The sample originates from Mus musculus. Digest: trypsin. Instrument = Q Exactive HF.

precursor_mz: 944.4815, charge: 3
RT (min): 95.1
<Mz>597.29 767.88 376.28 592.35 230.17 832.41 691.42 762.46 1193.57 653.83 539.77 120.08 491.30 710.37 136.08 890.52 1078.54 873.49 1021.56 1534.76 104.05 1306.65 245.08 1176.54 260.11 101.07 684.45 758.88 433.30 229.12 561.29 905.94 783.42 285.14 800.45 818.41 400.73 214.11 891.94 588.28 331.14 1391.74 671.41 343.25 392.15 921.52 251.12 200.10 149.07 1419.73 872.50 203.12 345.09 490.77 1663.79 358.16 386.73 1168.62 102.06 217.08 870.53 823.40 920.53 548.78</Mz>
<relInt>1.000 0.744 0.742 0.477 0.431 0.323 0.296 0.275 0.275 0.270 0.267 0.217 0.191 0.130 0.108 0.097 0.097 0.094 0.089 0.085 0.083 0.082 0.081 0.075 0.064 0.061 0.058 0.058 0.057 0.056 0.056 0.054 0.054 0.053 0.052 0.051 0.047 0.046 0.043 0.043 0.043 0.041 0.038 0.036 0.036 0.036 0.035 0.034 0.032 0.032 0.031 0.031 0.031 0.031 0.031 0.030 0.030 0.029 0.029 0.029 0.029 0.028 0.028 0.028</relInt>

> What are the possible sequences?
[TMT6plex]-VRGEEYDDLLDEFMQAVTDK[TMT6plex], 0.99

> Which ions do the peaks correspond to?
y1 +K[TMT6plex] 376.28
y2 +D 491.30
y3 +T 592.35
y4 +V 691.42
y5 +A 762.46
y6 +Q 890.52
y7 +M 1021.56
y8 +F 1168.62
b4 671.41
b5 +E 800.45
b5^2 400.73
b7 +YD 1078.54
b7^2 539.77
b8 +D 1193.57
b8^2 597.29
b9 +L 1306.65
b9^2 653.83
b10 +L 1419.73
b10^2 710.37
b11 +D 1534.76
b11^2 767.88
b12 +E 1663.79
b12^2 832.41
b13^2 +F 905.94
y6-18 872.50
y6-17 873.49
b5-17 783.42
b8-17 1176.54
b8-18^2 588.28
b11-18^2 758.88
b12-18^2 823.40
a10 1391.74
internal QA 200.10
internal TD 217.08
internal DL 229.12
internal DE 245.08
internal MQ 260.11
internal MQA 331.14
internal LDE 358.16
internal DEF 392.15
Imm-Q 101.07
Imm-E 102.06
Imm-M 104.05
Imm-F 120.08
Imm-Y 136.08
whole tag 230.17

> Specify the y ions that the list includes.
y1, y2, y3, y4, y5, y6, y7 and y8.

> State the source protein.
NADP-dependent malic enzyme, mitochondrial (Me3, Q8BMF3), residues 251 to 270.